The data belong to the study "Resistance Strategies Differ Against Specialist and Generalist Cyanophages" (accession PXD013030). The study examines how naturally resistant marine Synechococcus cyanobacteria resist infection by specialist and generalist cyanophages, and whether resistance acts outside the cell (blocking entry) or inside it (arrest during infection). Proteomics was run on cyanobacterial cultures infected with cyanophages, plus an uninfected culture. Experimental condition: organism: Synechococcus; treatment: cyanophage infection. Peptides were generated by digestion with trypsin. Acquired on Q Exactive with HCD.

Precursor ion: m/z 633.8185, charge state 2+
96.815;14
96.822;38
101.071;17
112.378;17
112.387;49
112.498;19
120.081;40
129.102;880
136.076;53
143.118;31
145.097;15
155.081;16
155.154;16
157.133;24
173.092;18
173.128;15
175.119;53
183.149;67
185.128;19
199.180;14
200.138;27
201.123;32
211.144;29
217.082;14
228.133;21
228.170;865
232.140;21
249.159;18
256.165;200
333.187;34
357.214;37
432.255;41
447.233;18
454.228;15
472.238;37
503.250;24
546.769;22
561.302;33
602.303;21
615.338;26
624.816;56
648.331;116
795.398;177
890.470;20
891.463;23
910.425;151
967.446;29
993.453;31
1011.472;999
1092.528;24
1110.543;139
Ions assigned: 175.119: y1; 232.140: y2; 333.187: y3; 432.255: y4; 561.302: y5; 648.331: y6; 795.398: y7; 910.425: y8; 1011.472: y9; 1110.543: y10; 256.165: b2; 357.214: b3; 472.238: b4; 1092.528: b10; 993.453: y9-H2O; 546.769: y10-H2O(2+); 454.228: b4-H2O; 129.102: a1; 228.170: a2; 624.816: precursor-H2O(2+); 173.128: int. VT-CO; 201.123: int. VT; 217.082: int. TD; 120.081: imm(F)
Proposed peptide: (+57.02)-VVTDFSEVTGR 80%
Measured neutral mass: 1265.622 Da